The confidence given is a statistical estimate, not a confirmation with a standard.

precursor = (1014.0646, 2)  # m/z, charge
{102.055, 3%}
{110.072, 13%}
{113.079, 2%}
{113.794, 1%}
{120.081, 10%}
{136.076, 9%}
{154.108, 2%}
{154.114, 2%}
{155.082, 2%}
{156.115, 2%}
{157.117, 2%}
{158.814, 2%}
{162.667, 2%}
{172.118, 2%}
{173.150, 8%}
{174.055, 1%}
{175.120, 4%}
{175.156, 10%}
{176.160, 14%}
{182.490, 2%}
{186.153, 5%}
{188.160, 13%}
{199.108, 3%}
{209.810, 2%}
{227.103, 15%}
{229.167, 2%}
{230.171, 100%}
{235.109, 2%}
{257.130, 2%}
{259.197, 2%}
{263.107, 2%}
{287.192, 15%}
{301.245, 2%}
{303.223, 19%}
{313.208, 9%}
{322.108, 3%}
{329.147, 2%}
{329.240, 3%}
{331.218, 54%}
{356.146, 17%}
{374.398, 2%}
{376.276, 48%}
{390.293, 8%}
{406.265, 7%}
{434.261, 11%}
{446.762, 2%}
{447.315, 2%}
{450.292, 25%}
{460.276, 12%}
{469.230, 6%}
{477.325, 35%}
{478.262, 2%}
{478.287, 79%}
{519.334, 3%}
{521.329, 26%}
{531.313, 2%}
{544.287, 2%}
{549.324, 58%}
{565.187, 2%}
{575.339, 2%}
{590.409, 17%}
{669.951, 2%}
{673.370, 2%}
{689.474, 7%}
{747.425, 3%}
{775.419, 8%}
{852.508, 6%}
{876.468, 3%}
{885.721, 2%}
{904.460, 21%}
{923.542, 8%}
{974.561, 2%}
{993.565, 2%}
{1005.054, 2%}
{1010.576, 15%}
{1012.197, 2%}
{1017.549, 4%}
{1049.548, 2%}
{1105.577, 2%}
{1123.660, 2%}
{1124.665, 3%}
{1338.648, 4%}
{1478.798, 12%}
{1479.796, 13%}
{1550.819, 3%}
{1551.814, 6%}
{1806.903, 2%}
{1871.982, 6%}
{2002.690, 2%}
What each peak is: 376.276 y1; 477.325 y2; 590.409 y3; 689.474 y4; 852.508 y5; 923.542 y6; 1010.576 y7; 1123.660 y8; 1478.798 y11; 331.218 b1; 478.287 b2; 549.324 b3; 775.419 b5; 904.460 b6; 1017.549 b7; 1338.648 b10; 460.276 b2-18; 531.313 b3-18; 303.223 a1; 450.292 a2; 521.329 a3; 747.425 a5; 876.468 a6; 1005.054 precursor-18^2; 199.108 internal-PE-28; 227.103 internal-PE; 235.109 internal-M[Dioxidation]V-28; 263.107 internal-M[Dioxidation]V; 322.108 internal-SAM[Dioxidation]; 356.146 internal-PEE; 469.230 internal-PEEI; 102.055 Imm-E; 120.081 Imm-F; 230.171 cleaved tag; 1124.665 y8 iso1; 1479.796 y11 iso1
Rank 1: [TMT6plex]-TFAPEEISAM[Dioxidation]VLTK[TMT6plex]
Assignment confidence: probable, 90%
Chemical formula: C85[13C]8H153N17[15N]2O28S | Monoisotopic mass: 2026.1062 Da | Precursor error: +4.2 ppm | Explained intensity: 75% | Cleavages seen: 12 of 13 | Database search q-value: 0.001 | Source protein: Endoplasmic reticulum chaperone BiP (Hspa5, P20029) | Residues: 140-153 | Protein's organism: Mus musculus | Neutral mass: 2026.115 Da | Residues whose order the peaks leave open: P4-E5

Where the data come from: Organism of origin: Mus musculus. Recorded for this sample: strain: C57BL/6 background; material: tibialis anterior muscle; health: mixed: healthy and Duchenne muscular dystrophy models; multiplexed genotypes: wild type, mdx, mdx52 (3 mice each); fraction: IEF fraction 49. Protease: trypsin. Acquisition details: instrument Q Exactive, fragmentation HCD.